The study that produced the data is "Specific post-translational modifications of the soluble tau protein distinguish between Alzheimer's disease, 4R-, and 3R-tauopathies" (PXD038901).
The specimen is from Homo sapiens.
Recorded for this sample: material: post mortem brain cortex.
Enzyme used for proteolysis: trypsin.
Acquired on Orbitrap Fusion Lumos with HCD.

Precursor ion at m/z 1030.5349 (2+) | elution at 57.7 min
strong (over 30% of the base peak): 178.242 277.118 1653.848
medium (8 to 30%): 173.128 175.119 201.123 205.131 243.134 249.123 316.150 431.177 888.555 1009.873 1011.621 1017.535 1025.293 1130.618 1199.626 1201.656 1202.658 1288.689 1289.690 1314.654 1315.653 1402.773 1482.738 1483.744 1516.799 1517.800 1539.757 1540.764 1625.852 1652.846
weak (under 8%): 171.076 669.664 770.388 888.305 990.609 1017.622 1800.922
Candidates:
1. SLDDIDLSALRDPAGIFEL 99%
Monoisotopic mass: 2059.0474 Da | Error: +3.8 ppm | Matched intensity: 42% | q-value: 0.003 | Protein match: Misshapen-like kinase 1 (MINK1, Q8N4C8) | Termini: one end was not made by the enzyme | Order not fixed by the main ion series: S1-L2, D6-L7, P13-A14, F17-L19
Interpreted peaks:
mz,ion
173.128,a2
201.123,b2
243.134,y2-H2O
316.150,b3
431.177,b4
770.388,b15++
1017.535,y9
1130.618,y10
1199.626,b11
1201.656,y11
1288.689,y12
1289.690,y12 13C
1314.654,b12
1315.653,b12 13C
1482.738,b14
1483.744,b14 13C
1516.799,y14
1539.757,b15
1652.846,b16